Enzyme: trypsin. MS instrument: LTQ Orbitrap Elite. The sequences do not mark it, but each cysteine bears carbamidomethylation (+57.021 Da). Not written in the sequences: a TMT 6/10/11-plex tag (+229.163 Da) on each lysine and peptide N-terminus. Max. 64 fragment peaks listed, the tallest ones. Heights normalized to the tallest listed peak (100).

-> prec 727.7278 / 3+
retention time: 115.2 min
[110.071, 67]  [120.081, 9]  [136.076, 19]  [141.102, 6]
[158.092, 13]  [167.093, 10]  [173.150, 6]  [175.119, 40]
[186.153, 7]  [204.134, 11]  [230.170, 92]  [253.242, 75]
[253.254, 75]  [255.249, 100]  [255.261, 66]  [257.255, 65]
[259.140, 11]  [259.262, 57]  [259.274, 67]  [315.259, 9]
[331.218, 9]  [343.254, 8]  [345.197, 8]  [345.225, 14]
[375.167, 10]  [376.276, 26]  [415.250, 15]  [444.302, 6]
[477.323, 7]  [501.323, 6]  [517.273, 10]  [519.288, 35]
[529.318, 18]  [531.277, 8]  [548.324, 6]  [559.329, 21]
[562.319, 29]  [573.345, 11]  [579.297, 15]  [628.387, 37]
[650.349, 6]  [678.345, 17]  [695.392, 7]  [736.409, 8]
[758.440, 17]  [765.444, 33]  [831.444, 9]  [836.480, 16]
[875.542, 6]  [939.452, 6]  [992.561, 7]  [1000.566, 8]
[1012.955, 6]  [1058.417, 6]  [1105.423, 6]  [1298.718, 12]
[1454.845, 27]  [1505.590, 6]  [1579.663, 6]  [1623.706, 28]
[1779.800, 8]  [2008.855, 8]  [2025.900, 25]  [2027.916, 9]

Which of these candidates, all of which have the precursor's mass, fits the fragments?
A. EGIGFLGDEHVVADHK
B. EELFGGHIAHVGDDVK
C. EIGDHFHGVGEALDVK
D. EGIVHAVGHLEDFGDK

EGIVHAVGHLEDFGDK (D).

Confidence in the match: 99%
Fragment assignments: 376.276 is y1, 548.324 is y3, 695.392 is y4, 939.452 is y6, 529.318 is b3, 628.387 is b4, 765.444 is b5, 836.480 is b6, 331.218 is a1, 501.323 is a3, 110.071 is immonium H, 120.081 is immonium F, 230.170 is intact tag